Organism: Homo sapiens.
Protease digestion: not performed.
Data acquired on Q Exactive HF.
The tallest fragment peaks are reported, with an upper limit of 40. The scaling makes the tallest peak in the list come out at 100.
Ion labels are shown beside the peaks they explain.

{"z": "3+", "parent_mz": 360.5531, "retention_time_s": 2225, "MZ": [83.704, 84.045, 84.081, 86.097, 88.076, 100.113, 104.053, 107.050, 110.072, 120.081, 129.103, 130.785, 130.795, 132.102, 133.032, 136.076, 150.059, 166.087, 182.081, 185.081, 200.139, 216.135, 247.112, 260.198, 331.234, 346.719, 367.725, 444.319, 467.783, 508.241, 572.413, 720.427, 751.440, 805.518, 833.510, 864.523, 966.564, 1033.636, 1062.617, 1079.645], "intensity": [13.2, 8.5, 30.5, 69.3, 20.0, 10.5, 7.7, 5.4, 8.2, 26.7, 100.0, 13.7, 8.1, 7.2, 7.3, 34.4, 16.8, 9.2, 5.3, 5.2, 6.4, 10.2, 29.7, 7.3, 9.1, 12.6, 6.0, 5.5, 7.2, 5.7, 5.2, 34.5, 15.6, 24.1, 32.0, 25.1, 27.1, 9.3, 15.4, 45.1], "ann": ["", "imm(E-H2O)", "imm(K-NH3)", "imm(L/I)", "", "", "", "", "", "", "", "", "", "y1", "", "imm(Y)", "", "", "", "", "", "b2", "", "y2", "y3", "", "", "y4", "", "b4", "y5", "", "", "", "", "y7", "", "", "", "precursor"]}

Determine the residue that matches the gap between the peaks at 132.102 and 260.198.
The residue mass of lysine (K) is 128.095, which matches the gap of 128.096.

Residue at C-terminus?
L/I, leucine or isoleucine.

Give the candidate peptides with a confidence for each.
SKYEKLAKI, 0.99